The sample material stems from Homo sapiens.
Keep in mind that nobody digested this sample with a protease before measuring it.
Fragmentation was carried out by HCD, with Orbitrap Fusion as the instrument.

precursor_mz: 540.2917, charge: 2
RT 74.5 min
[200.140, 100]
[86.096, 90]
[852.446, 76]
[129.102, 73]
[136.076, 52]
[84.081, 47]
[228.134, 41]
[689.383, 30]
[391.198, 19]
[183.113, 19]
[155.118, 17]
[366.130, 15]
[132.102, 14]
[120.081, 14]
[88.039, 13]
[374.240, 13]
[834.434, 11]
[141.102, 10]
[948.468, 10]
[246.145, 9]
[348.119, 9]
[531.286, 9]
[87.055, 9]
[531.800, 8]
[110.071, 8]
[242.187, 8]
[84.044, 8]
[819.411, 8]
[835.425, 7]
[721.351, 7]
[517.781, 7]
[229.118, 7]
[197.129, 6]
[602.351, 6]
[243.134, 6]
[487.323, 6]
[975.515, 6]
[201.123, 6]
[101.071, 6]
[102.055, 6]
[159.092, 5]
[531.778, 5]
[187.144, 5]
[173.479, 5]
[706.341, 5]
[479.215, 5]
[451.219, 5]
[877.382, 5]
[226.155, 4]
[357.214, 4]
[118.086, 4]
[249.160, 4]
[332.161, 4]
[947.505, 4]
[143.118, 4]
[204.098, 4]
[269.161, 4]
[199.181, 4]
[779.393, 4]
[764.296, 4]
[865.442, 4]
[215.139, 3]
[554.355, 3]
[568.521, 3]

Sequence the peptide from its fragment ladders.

The precursor sits at m/z 540.2917 with charge 2+, so the neutral mass is 1078.569 Da.

y fragments, read from the C-terminus, starting with one water and one proton (19.018):
y1 132.102: +113.084 = L/I
y2 246.145: +114.043 = N
y3 374.240: +128.095 = K
y4 487.323: +113.083 = L/I
y5 602.351: +115.028 = D
y6 689.383: +87.032 = S
y7 852.446: +163.063 = Y
The last y ion falls 227.13 short of MH+, which corresponds to a gap that may be A + R, or L/I + N, or Q + V (this step gives no order)

Beginning at a proton (1.007), read the b ions from the N-terminus:
b2 228.134: +227.127 = a gap that may be A + R, or L/I + N, or Q + V (this step gives no order)
b3 391.198: +163.064 = Y
b(n) 706.341: +315.143 = a gap (residues unknown)
b(n) 834.434: +128.093 = K
Step from the last b ion to MH+ less water: 227.13 = a gap that may be A + R, or L/I + N, or Q + V (this step gives no order)

That gives <227.127>YSDLKNL; these steps do not settle the rest. L stands for leucine or isoleucine, which have the same mass.

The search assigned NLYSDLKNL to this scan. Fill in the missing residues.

The gap of 227.127 is NL, calculated 227.127.
Whole peptide: calculated 1078.566 Da, measured 1078.569.

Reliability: 0.99
Peak assignments: a2 (200.14), Imm-L/I (86.10), y7 (852.45), Imm-Y (136.08), Imm-K-NH3 (84.08), b2 (228.13), y6 (689.38), b3 (391.20), internal-YSD (366.13), y1 (132.10), Imm-D (88.04), y3 (374.24), b7 (834.43), y2 (246.15), internal-YSD-H2O (348.12), parent-H2O^2 (531.29), a1 (87.06), internal-LK (242.19), y7-NH3 (835.43), y2-NH3 (229.12), y5 (602.35), y4 (487.32), parent-NH3^2 (531.78), b6 (706.34), internal-LYSD (479.22), y3-NH3 (357.21)